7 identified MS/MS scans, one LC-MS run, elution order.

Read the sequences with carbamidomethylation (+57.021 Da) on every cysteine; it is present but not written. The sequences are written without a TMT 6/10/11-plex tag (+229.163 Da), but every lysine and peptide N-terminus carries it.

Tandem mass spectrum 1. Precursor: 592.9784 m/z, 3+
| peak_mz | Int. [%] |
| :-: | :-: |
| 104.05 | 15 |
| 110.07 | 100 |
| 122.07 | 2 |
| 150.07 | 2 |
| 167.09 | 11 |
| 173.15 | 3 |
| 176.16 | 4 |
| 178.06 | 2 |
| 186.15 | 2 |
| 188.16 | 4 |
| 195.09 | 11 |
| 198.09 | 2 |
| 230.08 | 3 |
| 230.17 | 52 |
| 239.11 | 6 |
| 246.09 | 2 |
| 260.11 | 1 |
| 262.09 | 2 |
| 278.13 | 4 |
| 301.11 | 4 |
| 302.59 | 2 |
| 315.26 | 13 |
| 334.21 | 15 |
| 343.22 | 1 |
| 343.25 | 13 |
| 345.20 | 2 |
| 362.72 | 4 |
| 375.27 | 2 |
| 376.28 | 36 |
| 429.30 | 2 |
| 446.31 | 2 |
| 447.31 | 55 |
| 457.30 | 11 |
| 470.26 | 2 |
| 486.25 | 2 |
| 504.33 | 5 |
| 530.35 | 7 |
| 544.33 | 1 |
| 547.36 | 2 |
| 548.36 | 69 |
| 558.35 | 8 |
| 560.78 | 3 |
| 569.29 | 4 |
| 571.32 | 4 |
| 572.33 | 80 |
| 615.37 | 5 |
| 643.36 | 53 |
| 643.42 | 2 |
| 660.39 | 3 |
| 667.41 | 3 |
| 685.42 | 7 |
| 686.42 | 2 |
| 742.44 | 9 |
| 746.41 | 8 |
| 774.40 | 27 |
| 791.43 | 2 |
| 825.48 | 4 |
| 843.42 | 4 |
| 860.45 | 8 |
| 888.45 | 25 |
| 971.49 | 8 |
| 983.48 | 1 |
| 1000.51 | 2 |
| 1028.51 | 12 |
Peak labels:
376.28,y1
447.31,y2
548.36,y3
685.42,y4
343.22,y4²⁺
742.44,y5
343.25,b1
457.30,b2
572.33,b3
643.36,b4
774.40,b5
888.45,b6
530.35,y3-H2O
667.41,y4-H2O
334.21,y4-H2O²⁺
362.72,y5-H2O²⁺
825.48,y6-CH4SO
971.49,b7-CH4SO
1028.51,b8-CH4SO
315.26,a1
429.30,a2
544.33,a3
615.37,a4
746.41,a5
860.45,a6
167.09,int GH-CO
195.09,int GH
230.08,int ND
239.11,int HT
246.09,int MN
262.09,int NM[Oxidation]
301.11,int NDA
104.05,imm(M)
110.07,imm(H)
230.17,cleaved tag
Candidates, best first:
  INDAMNM[Oxidation]GHTAK, 99%
Calculated mass: 1775.9064 Da
Intensity explained: 90%
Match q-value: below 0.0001

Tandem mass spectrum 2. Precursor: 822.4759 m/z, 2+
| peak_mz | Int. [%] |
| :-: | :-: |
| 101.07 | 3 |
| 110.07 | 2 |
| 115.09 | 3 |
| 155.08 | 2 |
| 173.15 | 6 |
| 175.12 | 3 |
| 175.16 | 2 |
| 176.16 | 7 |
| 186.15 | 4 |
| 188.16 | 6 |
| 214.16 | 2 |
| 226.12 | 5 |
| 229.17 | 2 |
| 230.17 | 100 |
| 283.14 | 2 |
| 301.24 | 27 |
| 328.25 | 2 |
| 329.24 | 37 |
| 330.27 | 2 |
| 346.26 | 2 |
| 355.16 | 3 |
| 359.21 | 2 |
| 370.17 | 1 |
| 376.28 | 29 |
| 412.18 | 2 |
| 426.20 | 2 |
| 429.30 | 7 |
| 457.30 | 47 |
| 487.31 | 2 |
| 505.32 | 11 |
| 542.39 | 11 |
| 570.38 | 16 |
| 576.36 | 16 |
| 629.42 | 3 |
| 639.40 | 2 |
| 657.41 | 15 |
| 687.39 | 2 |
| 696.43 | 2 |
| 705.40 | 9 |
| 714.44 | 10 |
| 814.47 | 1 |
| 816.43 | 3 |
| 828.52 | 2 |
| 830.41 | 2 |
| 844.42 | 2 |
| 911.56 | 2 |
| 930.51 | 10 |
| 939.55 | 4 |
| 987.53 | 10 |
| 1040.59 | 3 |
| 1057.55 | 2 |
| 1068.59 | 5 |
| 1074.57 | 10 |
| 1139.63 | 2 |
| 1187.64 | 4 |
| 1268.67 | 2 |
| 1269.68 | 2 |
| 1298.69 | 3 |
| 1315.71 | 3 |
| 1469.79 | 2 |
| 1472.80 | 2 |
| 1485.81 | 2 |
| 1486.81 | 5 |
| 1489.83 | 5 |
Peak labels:
376.28,y1
505.32,y2
576.36,y3
705.40,y4
930.51,y6
987.53,y7
1074.57,y8
1187.64,y9
1315.71,y10
329.24,b1
457.30,b2
570.38,b3
657.41,b4
714.44,b5
939.55,b7
1068.59,b8
1139.63,b9
1268.67,b10
487.31,y2-H2O
687.39,y4-H2O
816.43,y5-NH3
1057.55,y8-NH3
1298.69,y10-NH3
639.40,b4-H2O
696.43,b5-H2O
301.24,a1
429.30,a2
542.39,a3
629.42,a4
911.56,a7
1040.59,a8
155.08,int GP
226.12,int PQ
283.14,int GPQ
355.16,int PQE
370.17,int SGPQ
412.18,int GPQE
426.20,int PQEA
101.07,imm(Q)
230.17,cleaved tag
1269.68,b10 M+1
Candidates, best first:
  VQLSGPQEAEK, 99%
Calculated mass: 1642.9296 Da
Intensity explained: 86%
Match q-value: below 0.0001

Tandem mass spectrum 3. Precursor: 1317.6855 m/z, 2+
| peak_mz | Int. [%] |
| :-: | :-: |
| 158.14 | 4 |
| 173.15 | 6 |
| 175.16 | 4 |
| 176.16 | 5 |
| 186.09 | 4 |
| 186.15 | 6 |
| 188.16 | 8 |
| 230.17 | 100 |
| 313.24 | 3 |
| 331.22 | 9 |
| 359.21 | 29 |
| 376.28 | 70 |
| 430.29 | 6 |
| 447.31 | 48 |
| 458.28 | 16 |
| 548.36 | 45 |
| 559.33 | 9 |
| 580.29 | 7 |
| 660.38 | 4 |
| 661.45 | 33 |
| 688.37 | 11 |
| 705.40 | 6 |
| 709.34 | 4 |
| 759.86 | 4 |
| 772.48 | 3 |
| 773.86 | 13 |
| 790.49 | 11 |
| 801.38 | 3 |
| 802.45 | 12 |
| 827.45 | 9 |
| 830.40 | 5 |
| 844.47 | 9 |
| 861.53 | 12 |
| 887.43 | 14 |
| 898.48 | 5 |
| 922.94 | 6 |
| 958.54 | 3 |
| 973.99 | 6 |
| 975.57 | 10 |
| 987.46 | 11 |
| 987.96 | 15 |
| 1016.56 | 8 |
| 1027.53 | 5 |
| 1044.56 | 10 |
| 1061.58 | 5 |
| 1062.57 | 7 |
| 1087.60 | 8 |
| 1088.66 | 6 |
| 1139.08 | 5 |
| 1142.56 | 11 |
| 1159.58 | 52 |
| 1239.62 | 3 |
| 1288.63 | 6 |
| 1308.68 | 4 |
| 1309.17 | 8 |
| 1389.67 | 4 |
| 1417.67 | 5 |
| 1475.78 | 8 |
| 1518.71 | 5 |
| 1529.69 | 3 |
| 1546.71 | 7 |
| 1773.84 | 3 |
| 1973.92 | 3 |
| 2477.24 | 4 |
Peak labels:
376.28,y1
447.31,y2
548.36,y3
661.45,y4
790.49,y5
861.53,y6
975.57,y7
1088.66,y8
1475.78,y11
973.99,y15²⁺
359.21,b1
458.28,b2
559.33,b3
688.37,b4
844.47,b5
1044.56,b7
1159.58,b8
1288.63,b9
1417.67,b10
709.34,b10²⁺
1546.71,b11
773.86,b11²⁺
830.40,b12²⁺
1773.84,b13
887.43,b13²⁺
922.94,b14²⁺
1973.92,b15
987.46,b15²⁺
772.48,y5-H2O
958.54,y7-NH3
827.45,b5-NH3
898.48,b6-NH3
1027.53,b7-NH3
1142.56,b8-NH3
1529.69,b11-NH3
331.22,a1
430.29,a2
660.38,a4
1016.56,a7
1389.67,a10
1518.71,a11
1308.68,precursor-H2O²⁺
1309.17,precursor-NH3²⁺
186.09,int NA
230.17,cleaved tag
987.96,b15²⁺ M+1
Candidates, best first:
  EVTERAEDEEEINAELTAK, 99%
Calculated mass: 2633.3438 Da
Intensity explained: 87%
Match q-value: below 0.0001

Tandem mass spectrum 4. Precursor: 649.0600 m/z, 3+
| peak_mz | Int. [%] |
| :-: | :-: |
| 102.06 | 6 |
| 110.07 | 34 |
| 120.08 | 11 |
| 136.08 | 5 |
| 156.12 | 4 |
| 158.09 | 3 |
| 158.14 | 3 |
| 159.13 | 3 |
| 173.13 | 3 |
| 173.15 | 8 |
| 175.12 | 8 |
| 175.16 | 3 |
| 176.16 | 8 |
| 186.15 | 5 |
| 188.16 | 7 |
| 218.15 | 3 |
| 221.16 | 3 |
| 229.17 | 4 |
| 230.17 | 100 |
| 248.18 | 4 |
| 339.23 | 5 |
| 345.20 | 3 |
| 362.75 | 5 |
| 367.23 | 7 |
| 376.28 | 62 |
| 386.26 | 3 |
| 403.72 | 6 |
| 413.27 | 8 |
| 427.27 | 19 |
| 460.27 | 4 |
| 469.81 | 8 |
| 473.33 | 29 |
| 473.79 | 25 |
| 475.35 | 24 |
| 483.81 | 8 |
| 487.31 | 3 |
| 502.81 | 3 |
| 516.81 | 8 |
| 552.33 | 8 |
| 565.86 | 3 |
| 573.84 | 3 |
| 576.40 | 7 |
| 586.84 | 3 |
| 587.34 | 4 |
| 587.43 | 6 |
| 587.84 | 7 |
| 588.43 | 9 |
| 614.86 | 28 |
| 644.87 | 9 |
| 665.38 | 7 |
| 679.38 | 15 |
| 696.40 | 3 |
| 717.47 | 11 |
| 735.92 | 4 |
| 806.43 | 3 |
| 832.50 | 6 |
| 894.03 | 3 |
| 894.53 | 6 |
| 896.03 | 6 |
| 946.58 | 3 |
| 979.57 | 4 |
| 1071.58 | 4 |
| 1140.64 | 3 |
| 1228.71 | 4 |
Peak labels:
376.28,y1
475.35,y2
588.43,y3
717.47,y4
832.50,y5
979.57,y6
367.23,b1
362.75,b2²⁺
427.27,b3²⁺
483.81,b4²⁺
1228.71,b6
614.86,b6²⁺
679.38,b7²⁺
735.92,b8²⁺
339.23,a1
487.31,int KE
102.06,imm(E)
110.07,imm(H)
120.08,imm(F)
230.17,cleaved tag
Candidates, best first:
  HKELFDELVK, 90%
Calculated mass: 1944.1653 Da
Intensity explained: 59%
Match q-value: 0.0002

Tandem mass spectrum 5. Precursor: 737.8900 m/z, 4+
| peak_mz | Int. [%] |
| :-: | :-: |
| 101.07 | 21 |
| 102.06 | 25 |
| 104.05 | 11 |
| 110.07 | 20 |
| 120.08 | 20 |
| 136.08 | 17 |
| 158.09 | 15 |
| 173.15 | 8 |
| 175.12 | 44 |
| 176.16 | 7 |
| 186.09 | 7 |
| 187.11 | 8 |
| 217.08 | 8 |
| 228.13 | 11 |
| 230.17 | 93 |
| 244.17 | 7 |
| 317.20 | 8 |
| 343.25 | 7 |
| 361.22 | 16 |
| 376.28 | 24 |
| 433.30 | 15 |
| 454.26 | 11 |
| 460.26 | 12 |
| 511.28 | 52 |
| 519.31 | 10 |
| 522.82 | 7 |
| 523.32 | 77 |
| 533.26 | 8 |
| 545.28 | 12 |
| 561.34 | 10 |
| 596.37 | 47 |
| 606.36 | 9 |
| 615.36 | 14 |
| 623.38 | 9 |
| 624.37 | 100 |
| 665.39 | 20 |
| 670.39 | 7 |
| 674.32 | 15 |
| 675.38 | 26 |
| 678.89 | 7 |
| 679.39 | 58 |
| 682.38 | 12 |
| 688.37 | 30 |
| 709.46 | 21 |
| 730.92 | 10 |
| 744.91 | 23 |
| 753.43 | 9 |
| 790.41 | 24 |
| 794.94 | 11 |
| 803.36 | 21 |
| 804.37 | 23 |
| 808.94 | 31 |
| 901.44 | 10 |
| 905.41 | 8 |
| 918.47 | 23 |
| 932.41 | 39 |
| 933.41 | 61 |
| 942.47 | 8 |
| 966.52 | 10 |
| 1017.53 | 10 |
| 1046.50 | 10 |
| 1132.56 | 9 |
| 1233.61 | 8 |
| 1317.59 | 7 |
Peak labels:
175.12,y1
361.22,y3
561.34,y5
675.38,y6
790.41,y7
918.47,y8
1017.53,y9
1132.56,y10
1233.61,y11
460.26,b2
688.37,b4
523.32,b5²⁺
615.36,b7²⁺
679.39,b8²⁺
744.91,b9²⁺
808.94,b10²⁺
966.52,b13²⁺
158.09,y1-NH3
901.44,y8-NH3
606.36,b7-H2O²⁺
670.39,b8-H2O²⁺
101.07,imm(Q)
102.06,imm(E)
104.05,imm(M)
230.17,cleaved tag
Candidates, best first:
  TEIDKPSQMQVTDVQDNSISVR, 99%
Calculated mass: 2947.5326 Da
Intensity explained: 47%
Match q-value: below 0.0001

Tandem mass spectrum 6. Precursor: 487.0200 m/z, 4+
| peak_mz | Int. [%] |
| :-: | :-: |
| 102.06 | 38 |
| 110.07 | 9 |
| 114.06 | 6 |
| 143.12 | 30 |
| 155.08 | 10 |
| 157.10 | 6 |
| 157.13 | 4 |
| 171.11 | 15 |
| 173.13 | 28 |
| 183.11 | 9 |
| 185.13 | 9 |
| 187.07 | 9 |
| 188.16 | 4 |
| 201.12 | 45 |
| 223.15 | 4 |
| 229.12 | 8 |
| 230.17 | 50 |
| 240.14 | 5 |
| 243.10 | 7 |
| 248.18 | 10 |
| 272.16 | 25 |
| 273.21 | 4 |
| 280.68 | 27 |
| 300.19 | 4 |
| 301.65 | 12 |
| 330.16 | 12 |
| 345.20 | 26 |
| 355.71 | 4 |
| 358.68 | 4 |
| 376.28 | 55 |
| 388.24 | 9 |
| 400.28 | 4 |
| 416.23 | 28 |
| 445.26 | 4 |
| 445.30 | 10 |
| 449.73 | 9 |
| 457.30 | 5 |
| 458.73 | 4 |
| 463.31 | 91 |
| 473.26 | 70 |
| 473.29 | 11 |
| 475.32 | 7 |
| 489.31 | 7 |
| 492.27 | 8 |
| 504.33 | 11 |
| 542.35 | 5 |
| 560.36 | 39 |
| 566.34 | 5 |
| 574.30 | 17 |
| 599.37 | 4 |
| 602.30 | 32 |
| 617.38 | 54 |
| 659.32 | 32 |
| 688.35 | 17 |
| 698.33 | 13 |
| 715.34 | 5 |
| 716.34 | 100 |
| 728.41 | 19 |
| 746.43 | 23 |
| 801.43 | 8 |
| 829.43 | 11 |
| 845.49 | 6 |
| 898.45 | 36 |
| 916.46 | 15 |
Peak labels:
376.28,y1
463.31,y2
560.36,y3
280.68,y3²⁺
617.38,y4
746.43,y5
845.49,y6
345.20,b1
416.23,b2
473.26,b3
602.30,b4
659.32,b5
716.34,b6
829.43,b7
916.46,b8
445.30,y2-H2O
223.15,y2-H2O²⁺
542.35,y3-H2O
599.37,y4-H2O
300.19,y4-H2O²⁺
728.41,y5-H2O
698.33,b6-H2O
898.45,b8-H2O
388.24,a2
445.26,a3
574.30,a4
688.35,a6
801.43,a7
143.12,int GL-CO
155.08,int GP
157.13,int LA-CO
171.11,int GL
173.13,int LS-CO
183.11,int LS-H2O
185.13,int LA
187.07,int GE
201.12,int LS
229.12,int VE
272.16,int SLA
102.06,imm(E)
230.17,cleaved tag
Candidates, best first:
  DAGEGGLSLAVEGPSK, 90%
Calculated mass: 1944.0570 Da
Intensity explained: 87%
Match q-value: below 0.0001

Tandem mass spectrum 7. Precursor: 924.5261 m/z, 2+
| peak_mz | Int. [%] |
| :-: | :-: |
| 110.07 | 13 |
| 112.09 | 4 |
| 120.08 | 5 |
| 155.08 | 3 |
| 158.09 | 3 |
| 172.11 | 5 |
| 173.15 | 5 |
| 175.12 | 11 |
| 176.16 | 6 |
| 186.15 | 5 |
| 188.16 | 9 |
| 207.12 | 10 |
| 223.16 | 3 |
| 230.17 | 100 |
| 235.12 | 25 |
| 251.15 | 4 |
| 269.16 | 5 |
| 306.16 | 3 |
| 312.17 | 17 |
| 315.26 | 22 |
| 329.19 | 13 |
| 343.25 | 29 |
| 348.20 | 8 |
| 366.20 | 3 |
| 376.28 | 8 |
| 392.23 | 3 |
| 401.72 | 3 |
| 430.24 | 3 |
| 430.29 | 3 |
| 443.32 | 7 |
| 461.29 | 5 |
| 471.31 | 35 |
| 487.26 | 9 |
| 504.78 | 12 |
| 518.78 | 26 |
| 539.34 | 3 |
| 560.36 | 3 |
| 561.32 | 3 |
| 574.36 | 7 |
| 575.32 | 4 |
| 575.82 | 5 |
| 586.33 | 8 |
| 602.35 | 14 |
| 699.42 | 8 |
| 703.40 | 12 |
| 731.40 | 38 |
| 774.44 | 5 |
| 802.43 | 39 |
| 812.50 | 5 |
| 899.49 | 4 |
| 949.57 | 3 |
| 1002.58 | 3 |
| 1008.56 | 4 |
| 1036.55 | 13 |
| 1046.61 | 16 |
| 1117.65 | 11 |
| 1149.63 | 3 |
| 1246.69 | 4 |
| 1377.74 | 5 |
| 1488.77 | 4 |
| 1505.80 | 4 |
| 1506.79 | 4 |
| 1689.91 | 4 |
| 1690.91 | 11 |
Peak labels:
175.12,y1
329.19,y3
430.24,y4
487.26,y5
586.33,y6
699.42,y7
812.50,y8
949.57,y9
1046.61,y10
1117.65,y11
1246.69,y12
1377.74,y13
1505.80,y14
343.25,b1
471.31,b2
602.35,b3
731.40,b4
802.43,b5
899.49,b6
1036.55,b7
518.78,b7²⁺
1149.63,b8
575.32,b8²⁺
158.09,y1-NH3
312.17,y3-NH3
1488.77,y14-NH3
315.26,a1
443.32,a2
574.36,a3
703.40,a4
774.44,a5
1008.56,a7
155.08,int PG
207.12,int PH-CO
223.16,int HI-CO
235.12,int PH
251.15,int HI
306.16,int APH
348.20,int PHI
461.29,int PHII
560.36,int PHIIV
110.07,imm(H)
112.09,imm(R-NH3)
230.17,cleaved tag
575.82,b8²⁺ M+1
1506.79,y14 M+1
Candidates, best first:
  LQMEAPHIIVGTPGR, 99%
Calculated mass: 1847.0290 Da
Intensity explained: 86%
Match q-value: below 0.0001

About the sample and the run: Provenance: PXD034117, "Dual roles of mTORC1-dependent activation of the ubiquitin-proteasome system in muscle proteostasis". The material is from Mus musculus. The digestion used trypsin. The spectra were recorded on Q Exactive HF.